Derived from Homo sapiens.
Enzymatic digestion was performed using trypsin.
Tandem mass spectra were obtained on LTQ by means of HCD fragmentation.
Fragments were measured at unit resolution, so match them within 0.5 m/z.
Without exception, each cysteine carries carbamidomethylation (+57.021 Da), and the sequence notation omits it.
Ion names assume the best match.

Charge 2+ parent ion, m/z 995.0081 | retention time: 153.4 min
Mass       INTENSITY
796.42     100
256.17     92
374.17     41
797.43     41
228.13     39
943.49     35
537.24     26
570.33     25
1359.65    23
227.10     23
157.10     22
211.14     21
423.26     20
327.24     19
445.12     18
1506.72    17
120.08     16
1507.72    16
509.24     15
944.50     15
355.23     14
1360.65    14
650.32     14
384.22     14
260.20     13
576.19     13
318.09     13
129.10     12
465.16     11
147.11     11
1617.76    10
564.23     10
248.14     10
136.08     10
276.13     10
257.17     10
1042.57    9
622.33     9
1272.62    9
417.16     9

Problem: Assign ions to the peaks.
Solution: 147.11 y1 +K; 248.14 y2 +T; 1272.62 y11; 1359.65 y12 +S; 1506.72 y13 +F; 355.23 b3 +CPP; 1042.57 b9; 650.32 b11^2+ +KE; 129.10 y1-H2O; 1617.76 y14-NH3; 465.16 b4-H2O; 327.24 a3; 120.08 immonium F; 1360.65 y12 isotope; 1507.72 y13 isotope

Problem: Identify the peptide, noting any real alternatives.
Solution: CPPKFSNNPKELTVETK
P(correct): 0.98